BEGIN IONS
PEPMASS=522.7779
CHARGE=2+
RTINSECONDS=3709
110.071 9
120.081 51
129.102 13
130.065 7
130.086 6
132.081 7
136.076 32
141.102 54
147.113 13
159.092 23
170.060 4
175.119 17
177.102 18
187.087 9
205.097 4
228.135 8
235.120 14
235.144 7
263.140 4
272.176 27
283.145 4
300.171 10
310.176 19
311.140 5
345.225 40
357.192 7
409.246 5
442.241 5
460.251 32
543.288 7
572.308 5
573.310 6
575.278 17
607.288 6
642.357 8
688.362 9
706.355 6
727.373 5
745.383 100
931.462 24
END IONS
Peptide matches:
  IWGIDN[Deamidated]GIR	confident, 99%
PTMs: deamidation on N6
Elemental formula: C47H73N13O14
Calculated monoisotopic mass: 1043.5400 Da
Precursor error: +1.2 ppm
Intensity explained: 49%
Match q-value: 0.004
Taxon: Dehalobacter restrictus
Annotation:
* 159.092 = Imm-W
* 175.119 = y1
* 272.176 = a2
* 300.171 = b2
* 345.225 = y3
* 357.192 = b3
* 442.241 = y4-H2O
* 460.251 = y4
* 575.278 = y5
* 688.362 = y6
* 727.373 = y7-H2O
* 745.383 = y7
* 931.462 = y8

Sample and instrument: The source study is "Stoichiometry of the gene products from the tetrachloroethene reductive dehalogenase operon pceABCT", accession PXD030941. Species: Dehalobacter restrictus. Cleaved with trypsin. Instrument: Orbitrap Exploris 480; fragmentation: HCD.